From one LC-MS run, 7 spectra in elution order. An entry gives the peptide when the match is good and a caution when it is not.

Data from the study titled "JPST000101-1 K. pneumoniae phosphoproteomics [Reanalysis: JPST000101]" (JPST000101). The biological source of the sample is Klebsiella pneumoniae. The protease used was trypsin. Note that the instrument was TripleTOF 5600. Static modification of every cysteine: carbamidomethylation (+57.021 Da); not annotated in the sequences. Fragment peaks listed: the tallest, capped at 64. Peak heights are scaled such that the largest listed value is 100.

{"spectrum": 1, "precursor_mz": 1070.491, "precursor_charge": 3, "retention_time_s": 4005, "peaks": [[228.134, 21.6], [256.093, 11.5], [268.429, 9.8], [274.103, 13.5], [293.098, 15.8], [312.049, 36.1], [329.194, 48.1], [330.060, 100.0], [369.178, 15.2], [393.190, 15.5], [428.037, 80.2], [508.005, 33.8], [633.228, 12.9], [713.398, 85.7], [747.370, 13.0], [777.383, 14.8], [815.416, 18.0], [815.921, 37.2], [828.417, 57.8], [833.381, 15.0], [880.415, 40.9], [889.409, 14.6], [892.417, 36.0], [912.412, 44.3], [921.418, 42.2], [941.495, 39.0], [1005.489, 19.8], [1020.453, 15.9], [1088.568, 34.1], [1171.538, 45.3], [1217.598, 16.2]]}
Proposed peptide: DGTINVDHGYVHEIDN[Deamidated]FEFIDGVIDAM[Oxidation]R at M+1, likely, 75%; or DGTINVDHGYVHEIDNFEFIDGVIDAM[Oxidation]R at M+2, unlikely, 15%
Precursor neutral mass: 3208.451 Da (M+1 peak)
Matched peaks, taking the likeliest candidate: 256.093 = b3-H2O | 274.103 = b3 | 329.194 = y3-CH4SO | 369.178 = b4-H2O | 393.190 = y3 | 777.383 = y7 | 828.417 = y8-CH4SO | 833.381 = b15^2 | 892.417 = y8 | 1005.489 = y9 | 1020.453 = b18-NH3^2 | 1088.568 = y10-CH4SO | 1171.538 = b11

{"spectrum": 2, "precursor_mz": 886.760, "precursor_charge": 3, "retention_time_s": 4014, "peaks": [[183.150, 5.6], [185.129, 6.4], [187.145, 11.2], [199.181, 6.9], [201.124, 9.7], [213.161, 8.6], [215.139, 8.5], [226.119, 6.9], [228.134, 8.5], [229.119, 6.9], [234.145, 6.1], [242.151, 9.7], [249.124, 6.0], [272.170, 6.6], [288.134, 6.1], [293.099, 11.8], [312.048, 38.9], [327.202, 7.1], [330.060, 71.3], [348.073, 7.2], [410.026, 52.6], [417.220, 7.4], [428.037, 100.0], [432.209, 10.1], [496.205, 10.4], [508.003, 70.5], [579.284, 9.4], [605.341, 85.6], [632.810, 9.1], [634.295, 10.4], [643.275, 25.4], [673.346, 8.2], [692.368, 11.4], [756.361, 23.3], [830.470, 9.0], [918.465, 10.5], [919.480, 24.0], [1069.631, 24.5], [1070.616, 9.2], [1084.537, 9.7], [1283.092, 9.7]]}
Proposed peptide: DSN[Deamidated]GVNSNVTSGSLQLTQVLFDM[Oxidation]SK, unlikely, 30%; or DSNGVNSNVTSGSLQLTQVLFDM[Oxidation]SK at M+1, unlikely, 10%; or DSNGVN[Deamidated]SNVTSGSLQLTQVLFDM[Oxidation]SK, unlikely, 5%; or DSNGVNSN[Deamidated]VTSGSLQLTQVLFDM[Oxidation]SK, unlikely, 5%
Precursor neutral mass: 2657.258 Da
Matched peaks, taking the likeliest candidate: 234.145 = y2 | 432.209 = y4-CH4SO | 496.205 = y4 | 643.275 = y5 | 756.361 = y6 | 1084.537 = y9

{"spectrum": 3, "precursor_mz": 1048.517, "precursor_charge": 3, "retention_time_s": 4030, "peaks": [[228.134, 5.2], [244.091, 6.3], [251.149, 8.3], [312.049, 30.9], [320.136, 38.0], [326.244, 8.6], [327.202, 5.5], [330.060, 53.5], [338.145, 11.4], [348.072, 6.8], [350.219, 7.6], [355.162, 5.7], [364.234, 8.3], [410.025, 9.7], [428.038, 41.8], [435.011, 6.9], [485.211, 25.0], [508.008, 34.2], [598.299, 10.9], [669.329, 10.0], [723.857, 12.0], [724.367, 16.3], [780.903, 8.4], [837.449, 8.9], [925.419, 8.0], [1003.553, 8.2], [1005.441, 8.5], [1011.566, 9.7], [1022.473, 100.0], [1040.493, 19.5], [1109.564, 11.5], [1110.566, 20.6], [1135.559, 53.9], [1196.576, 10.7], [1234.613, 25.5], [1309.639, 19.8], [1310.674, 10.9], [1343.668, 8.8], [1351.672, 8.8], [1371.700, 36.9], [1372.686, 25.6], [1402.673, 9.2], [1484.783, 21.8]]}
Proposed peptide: HAEFLAQQDGVIHLLHVLPGSAS[Phospho]FTMSR at M+2, unlikely, 35%; or HAEFLAQQDGVIHLLHVLPGSASFTMS[Phospho]R at M+2, unlikely, 25%; or HAEFLAQQDGVIHLLHVLPGS[Phospho]ASFTMSR at M+2, unlikely, 25%; or HAEFLAQQDGVIHLLHVLPGSASFT[Phospho]MSR at M+2, unlikely, 15%
Precursor neutral mass: 3142.529 Da (M+2 peak)
Matched peaks, taking the likeliest candidate: 244.091 = int(QD) | 251.149 = int(IH) | 320.136 = b3-H2O | 338.145 = b3 | 350.219 = int(VIH) | 364.234 = int(IHL) | 485.211 = b4 | 598.299 = b5 | 669.329 = b6 | 723.857 = b13^2 | 925.419 = y9-H3PO4 | 1011.566 = b18^2 | 1022.473 = b9-H2O | 1040.493 = b9 | 1135.559 = y11-H3PO4 | 1196.576 = b11 | 1234.613 = y12-H3PO4 | 1309.639 = b12 | 1371.700 = y13-H3PO4 | 1484.783 = y14-H3PO4

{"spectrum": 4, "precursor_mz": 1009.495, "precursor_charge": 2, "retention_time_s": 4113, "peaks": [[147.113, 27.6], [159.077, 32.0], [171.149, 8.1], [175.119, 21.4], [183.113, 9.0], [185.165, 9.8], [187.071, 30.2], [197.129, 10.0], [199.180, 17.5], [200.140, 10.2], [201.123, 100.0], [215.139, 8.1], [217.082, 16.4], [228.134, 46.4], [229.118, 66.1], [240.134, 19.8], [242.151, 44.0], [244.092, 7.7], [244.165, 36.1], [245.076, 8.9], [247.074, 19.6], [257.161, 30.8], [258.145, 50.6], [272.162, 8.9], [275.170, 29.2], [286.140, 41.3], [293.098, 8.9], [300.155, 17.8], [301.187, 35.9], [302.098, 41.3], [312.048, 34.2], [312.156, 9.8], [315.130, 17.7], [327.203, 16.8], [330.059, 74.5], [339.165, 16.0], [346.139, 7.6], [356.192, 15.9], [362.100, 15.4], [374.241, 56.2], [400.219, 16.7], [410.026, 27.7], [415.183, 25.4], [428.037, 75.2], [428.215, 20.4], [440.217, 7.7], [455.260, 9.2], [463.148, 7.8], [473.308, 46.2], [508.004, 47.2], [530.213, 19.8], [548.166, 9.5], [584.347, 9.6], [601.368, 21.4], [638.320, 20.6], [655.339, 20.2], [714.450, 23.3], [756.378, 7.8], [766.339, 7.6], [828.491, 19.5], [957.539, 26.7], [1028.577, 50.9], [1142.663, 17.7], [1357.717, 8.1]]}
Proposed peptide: DLGEDMDTLAENLQVVQK, confident, 99%
Molecular formula: C84H140N22O33S
Precursor neutral mass: 2016.975 Da
Order taken from the database: D1-L2, M6-L9
Matched peaks: 147.113 = y1 | 201.123 = a2 | 229.118 = b2 | 257.161 = y2-H2O | 258.145 = a3 | 275.170 = y2 | 286.140 = b3 | 300.155 = int(LGE) | 302.098 = int(GED) | 315.130 = int(AEN) | 327.203 = int(QVV) | 356.192 = int(NLQ) | 362.100 = int(DMD) | 374.241 = y3 | 415.183 = b4 | 428.215 = int(LAEN) | 455.260 = int(NLQV) | 463.148 = int(DMDT) | 473.308 = y4 | 530.213 = b5 | 584.347 = y5-NH3 | 601.368 = y5 | 714.450 = y6 | 828.491 = y7 | 957.539 = y8 | 1028.577 = y9

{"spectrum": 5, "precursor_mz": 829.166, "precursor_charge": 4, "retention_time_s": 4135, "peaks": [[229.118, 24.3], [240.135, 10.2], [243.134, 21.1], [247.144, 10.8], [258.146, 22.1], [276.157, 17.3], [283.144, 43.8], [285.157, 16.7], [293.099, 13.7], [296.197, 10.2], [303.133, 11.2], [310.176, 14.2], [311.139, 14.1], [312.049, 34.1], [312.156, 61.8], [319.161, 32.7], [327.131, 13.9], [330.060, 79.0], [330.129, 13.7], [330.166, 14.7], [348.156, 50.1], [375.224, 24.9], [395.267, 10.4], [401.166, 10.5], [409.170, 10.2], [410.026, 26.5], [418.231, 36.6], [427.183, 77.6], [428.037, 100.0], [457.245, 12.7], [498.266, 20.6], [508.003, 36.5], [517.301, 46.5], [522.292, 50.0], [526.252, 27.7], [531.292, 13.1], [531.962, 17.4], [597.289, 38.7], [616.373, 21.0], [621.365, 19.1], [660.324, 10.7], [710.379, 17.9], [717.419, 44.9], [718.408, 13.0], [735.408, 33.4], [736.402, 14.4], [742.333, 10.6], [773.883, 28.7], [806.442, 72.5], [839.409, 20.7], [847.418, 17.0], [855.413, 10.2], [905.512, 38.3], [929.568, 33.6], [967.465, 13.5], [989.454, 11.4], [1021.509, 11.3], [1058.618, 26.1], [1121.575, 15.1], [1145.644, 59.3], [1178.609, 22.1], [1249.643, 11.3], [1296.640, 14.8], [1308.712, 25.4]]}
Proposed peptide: EIPVDDVALEQITHNNFQAGSEVANVFVEK at M+1, likely, 80%
Precursor neutral mass: 3312.635 Da (M+1 peak)
Matched peaks: 243.134 = b2 | 258.146 = y2-H2O | 276.157 = y2 | 285.157 = int(VAN) | 312.156 = int(PVD) | 330.129 = int(VDD) | 375.224 = y3 | 401.166 = int(DDVA) | 427.183 = int(PVDD) | 522.292 = y4 | 526.252 = int(PVDDV) | 597.289 = int(PVDDVA) | 621.365 = y5 | 735.408 = y6 | 806.442 = y7 | 839.409 = b8 | 905.512 = y8 | 1121.575 = y10 | 1178.609 = y11 | 1249.643 = y12

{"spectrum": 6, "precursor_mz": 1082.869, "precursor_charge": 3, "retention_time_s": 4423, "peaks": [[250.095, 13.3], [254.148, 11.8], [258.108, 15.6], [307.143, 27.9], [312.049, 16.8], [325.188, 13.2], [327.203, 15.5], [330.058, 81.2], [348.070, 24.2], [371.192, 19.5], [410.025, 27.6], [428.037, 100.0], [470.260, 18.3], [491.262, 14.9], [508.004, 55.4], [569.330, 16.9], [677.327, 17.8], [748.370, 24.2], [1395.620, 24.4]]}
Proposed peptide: EAGIVVVAVDVAAEGADATITSDNTQAGELACK at M+1, likely, 70%; or EAGIVVVAVDVAAEGADATITSDN[Deamidated]TQAGELACK, unlikely, 15%
Precursor neutral mass: 3245.585 Da (M+1 peak)
Matched peaks, taking the likeliest candidate: 258.108 = b3 | 307.143 = y2 | 371.192 = b4 | 470.260 = b5 | 491.262 = y4 | 569.330 = b6 | 677.327 = y6 | 748.370 = y7

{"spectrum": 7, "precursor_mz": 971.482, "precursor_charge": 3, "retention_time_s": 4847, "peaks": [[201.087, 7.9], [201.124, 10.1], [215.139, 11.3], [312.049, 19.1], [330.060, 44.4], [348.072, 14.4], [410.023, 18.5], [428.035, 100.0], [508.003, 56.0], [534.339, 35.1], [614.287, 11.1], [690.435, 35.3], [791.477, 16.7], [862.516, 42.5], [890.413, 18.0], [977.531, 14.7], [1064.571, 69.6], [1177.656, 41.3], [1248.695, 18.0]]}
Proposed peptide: SGM[Oxidation]TLAEAIGNAEGMSQALSDATGVFVIR, likely, 65%; or SGMTLAEAIGNAEGM[Oxidation]SQALSDATGVFVIR, unlikely, 20%
Precursor neutral mass: 2911.424 Da
Matched peaks, taking the likeliest candidate: 201.087 = int(AE) | 201.124 = int(LS) | 215.139 = int(TL) | 534.339 = y4 | 690.435 = y6 | 791.477 = y7 | 862.516 = y8 | 977.531 = y9 | 1064.571 = y10 | 1177.656 = y11 | 1248.695 = y12